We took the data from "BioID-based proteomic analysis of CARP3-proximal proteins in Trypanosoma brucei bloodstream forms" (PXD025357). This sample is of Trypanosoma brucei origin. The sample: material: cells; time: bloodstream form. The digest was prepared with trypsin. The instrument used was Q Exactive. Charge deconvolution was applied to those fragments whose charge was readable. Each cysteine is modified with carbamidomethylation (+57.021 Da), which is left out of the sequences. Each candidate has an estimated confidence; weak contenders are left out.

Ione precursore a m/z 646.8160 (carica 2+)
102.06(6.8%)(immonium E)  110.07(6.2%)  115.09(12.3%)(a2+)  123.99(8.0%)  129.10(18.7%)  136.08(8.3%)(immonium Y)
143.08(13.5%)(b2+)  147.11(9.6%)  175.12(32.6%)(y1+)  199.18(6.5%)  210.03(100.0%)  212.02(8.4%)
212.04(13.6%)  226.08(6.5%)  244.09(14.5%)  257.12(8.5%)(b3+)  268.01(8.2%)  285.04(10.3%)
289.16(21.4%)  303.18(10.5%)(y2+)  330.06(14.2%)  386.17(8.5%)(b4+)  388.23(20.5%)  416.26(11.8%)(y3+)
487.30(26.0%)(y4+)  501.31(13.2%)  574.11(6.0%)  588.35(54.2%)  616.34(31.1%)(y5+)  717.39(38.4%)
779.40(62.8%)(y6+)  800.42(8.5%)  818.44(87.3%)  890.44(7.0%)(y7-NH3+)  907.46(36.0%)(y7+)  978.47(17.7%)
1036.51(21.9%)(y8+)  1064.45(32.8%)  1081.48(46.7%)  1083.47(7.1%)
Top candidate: AANEQYEALQR - 99%
Chemical formula: C54H85N17O20
Precursor error: +1.4 ppm
Explained intensity: 34%
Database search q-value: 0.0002
Protein: Antigenic protein, putative (Tb04.29M18.750, Q583I6)
Protein positions: 986-996
Species: Trypanosoma brucei
Order not shown by the fragments: none